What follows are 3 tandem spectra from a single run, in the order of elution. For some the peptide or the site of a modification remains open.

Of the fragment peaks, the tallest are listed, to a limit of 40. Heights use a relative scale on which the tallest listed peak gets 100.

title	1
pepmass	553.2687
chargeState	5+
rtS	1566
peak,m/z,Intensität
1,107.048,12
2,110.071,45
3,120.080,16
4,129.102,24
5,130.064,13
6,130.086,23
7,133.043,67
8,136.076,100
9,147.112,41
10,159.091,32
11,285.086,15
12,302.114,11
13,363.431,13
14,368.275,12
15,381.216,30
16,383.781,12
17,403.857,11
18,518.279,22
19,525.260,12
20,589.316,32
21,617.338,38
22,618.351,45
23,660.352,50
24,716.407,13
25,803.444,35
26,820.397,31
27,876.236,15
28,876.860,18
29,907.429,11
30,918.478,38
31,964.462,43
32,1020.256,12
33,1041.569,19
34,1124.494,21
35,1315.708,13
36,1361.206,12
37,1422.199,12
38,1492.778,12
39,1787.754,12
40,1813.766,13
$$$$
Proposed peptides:
1. RPARAIIAPHAGYTYC(cam)GSC(cam)AAHAYK (confidence 60%)
Observed mass: 2761.307 Da
Labelled peaks: 110.071 -> immonium H, 129.102 -> y(1)-H2O, 130.086 -> y(1)-NH3, 133.043 -> immonium C(cam), 136.076 -> immonium Y, 147.112 -> y(1), 381.216 -> y(3), 518.279 -> y(4), 589.316 -> y(5), 660.352 -> y(6), 820.397 -> y(7), 907.429 -> y(8)

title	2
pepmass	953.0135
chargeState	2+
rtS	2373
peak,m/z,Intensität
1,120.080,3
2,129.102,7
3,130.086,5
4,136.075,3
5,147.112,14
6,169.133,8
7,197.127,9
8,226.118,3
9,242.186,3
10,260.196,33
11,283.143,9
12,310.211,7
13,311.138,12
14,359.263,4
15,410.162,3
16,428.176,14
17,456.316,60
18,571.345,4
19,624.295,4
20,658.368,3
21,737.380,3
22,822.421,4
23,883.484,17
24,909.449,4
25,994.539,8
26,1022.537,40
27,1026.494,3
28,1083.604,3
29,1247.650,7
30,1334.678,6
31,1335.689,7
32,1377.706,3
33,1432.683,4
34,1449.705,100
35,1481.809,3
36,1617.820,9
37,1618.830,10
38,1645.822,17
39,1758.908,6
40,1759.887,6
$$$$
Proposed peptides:
1. FYLQNRSLPQSDPVLK (confidence 99%)
Modified residues: none
Molecular formula: C87H137N23O25
Source protein: Glyoxalase domain-containing protein 4 (GLOD4, Q9HC38)
Species: Homo sapiens
Observed mass: 1904.012 Da
Labelled peaks: 120.080 -> immonium F, 129.102 -> y(1)-H2O, 130.086 -> y(1)-NH3, 136.075 -> immonium Y, 147.112 -> y(1), 169.133 -> int. PV-CO, 197.127 -> int. PV, 226.118 -> int. PQ, 242.186 -> y(2)-H2O, 260.196 -> y(2), 283.143 -> a(2), 310.211 -> int. PVL, 311.138 -> b(2), 359.263 -> y(3), 428.176 -> int. PQSD, 456.316 -> y(4), 571.345 -> y(5), 624.295 -> int. PQSDPV, 658.368 -> y(6), 822.421 -> b(6), 883.484 -> y(8), 909.449 -> b(7), 994.539 -> a(8), 1022.537 -> b(8), 1083.604 -> y(10), 1247.650 -> b(10), 1334.678 -> b(11), 1335.689 -> b(11) isotope, 1432.683 -> b(12)-NH3, 1449.705 -> b(12), 1481.809 -> y(13), 1645.822 -> b(14), 1758.908 -> b(15)

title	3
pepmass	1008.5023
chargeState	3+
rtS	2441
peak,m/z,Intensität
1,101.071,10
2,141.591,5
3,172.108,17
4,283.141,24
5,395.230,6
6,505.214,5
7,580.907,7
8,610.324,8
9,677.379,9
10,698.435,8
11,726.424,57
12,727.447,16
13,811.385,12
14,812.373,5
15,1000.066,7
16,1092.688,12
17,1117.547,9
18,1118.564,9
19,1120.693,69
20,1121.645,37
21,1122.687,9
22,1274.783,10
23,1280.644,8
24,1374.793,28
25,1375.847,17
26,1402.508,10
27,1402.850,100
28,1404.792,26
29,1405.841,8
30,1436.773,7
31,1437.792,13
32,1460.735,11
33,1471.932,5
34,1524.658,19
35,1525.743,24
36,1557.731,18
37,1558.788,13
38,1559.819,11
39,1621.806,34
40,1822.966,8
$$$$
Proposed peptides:
1. VRLQTQPPSLPGQPPM(ox)YSGTFDC(cam)FRK (confidence 60%)
Observed mass: 3022.485 Da
Labelled peaks: 101.071 -> immonium Q, 610.324 -> y(4), 698.435 -> a(6), 726.424 -> b(6), 1524.658 -> y(12)

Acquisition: Taxon: Homo sapiens. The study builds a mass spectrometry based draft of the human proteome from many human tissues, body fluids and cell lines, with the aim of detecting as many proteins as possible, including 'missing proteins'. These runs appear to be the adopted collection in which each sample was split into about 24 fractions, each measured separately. Protease used: trypsin. Fragmented by HCD.